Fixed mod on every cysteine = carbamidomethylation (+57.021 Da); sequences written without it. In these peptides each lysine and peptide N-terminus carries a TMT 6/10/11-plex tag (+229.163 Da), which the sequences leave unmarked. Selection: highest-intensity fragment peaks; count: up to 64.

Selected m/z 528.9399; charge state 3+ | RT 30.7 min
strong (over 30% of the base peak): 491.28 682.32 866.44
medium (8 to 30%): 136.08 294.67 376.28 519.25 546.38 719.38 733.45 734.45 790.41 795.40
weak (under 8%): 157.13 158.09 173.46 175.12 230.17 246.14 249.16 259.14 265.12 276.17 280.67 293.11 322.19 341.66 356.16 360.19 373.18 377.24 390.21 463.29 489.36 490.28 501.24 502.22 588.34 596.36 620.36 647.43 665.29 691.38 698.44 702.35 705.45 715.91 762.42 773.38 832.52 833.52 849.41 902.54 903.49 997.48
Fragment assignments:
175.12  y1 +R
276.17  y2 +T
390.21  y3 +N
519.25  y4 +E
682.32  y5 +Y
341.66  y5++
795.40  y6 +I
866.44  y7 +A
997.48  y8 +M
377.24  b1 +F
491.28  b2 +N
588.34  b3 +P
719.38  b4 +M
790.41  b5 +A
903.49  b6 +I
158.09  y1-NH3
259.14  y2-NH3
373.18  y3-NH3
501.24  y4-H2O
502.22  y4-NH3
665.29  y5-NH3
849.41  y7-NH3
702.35  b4-NH3
773.38  b5-NH3
463.29  a2
691.38  a4
762.42  a5
265.12  internal YE-CO
293.11  internal YE
136.08  immonium Y
230.17  cleaved tag
ID: FNPMAIYENTR
Estimated probability: 99%
Molecular formula: C68[13C]4H110N17[15N]O20S
Theoretical neutral mass: 1583.7969 Da
Mass error: +0.6 ppm
Explained intensity: 76%
Cleavages seen: 10 of 10
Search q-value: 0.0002
From protein: Lysozyme-like protein 4 (LYZL4, Q96KX0)
Measured neutral mass: 1583.798 Da
Order not fixed by the main ion series: none

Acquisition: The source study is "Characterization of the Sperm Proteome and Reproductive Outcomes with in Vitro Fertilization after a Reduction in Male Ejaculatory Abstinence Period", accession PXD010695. Source species: Homo sapiens. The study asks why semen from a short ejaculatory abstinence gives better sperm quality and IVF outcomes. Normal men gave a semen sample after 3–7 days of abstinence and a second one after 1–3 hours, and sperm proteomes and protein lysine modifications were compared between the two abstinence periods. Sample details: material: sperm from semen; clinical group: normal. Proteins were cut into peptides with trypsin. Mass spectrometer Orbitrap Fusion, fragmentation HCD.